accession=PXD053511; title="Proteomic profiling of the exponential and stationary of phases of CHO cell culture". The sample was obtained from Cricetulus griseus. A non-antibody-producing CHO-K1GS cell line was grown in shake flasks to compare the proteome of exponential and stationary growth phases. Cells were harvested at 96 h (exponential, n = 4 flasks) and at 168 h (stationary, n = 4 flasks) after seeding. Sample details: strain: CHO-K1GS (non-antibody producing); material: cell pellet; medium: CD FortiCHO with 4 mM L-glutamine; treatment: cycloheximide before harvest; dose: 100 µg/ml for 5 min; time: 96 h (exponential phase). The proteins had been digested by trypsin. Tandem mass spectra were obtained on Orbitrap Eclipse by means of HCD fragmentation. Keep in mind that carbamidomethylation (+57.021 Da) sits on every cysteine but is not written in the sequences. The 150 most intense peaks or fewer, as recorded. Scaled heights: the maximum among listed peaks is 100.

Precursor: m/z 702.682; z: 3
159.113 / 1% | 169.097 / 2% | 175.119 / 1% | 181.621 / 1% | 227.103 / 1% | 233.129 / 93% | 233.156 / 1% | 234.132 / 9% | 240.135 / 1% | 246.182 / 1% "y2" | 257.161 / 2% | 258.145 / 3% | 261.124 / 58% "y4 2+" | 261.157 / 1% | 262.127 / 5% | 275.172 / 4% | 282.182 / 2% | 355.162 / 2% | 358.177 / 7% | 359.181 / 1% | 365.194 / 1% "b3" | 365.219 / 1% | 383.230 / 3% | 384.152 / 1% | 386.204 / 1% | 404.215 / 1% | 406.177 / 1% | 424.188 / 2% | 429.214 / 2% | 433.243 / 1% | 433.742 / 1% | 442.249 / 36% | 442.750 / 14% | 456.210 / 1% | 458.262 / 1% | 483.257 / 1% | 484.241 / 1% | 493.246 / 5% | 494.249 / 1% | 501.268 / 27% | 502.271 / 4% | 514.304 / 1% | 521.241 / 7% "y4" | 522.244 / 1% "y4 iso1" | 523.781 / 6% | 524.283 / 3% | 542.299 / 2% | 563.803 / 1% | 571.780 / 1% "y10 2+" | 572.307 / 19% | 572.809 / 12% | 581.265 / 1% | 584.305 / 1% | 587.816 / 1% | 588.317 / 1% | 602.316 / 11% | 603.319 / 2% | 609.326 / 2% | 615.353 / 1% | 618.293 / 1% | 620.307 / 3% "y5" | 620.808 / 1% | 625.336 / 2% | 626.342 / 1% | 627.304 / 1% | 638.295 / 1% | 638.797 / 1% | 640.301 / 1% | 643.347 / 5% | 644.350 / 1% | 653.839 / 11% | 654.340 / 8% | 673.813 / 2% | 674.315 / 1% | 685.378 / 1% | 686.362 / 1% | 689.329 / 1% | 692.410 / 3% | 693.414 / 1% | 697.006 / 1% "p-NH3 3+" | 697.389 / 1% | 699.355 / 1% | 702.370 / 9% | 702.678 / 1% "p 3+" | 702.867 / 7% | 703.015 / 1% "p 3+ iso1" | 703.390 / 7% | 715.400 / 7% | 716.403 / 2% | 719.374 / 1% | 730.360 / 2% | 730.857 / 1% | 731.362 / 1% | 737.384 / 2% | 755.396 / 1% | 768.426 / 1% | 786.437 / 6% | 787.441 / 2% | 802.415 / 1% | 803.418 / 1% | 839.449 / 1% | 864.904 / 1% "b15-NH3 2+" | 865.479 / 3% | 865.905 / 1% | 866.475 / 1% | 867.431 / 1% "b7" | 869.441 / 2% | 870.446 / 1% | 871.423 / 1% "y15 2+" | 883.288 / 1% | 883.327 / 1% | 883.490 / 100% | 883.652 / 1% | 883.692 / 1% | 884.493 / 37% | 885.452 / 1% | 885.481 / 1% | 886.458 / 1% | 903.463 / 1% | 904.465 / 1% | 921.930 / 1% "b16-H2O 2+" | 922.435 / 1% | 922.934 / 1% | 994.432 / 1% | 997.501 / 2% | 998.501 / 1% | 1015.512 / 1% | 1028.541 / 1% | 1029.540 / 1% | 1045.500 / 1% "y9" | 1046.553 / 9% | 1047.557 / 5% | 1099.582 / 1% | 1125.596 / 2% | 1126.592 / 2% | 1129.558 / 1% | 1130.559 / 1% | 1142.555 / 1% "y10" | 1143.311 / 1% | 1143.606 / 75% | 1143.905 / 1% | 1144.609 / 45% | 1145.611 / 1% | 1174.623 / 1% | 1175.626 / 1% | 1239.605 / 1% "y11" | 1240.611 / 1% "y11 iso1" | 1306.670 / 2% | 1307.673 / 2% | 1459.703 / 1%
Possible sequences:
1) LNHAFFHPPPDVNVCDVK, 0.90
PTMs: only the fixed ones
Molecular formula: C96H140N26O26S
Matched intensity: 10%
Backbone bonds with an ion: 7 of 17
Further peaks fit a co-eluting peptide: PYPYPALTPEQK [z=2] - 275.17 y2, 358.18 b3, 404.22 y3, 501.27 y4, 602.32 y5, 618.29 b5, 689.33 b6, 715.40 y6, 786.44 y7, 802.42 b7, 883.49 y8, 903.46 b8, 1046.55 y9, 1129.56 b10, 1143.61 y10, 1306.67 y11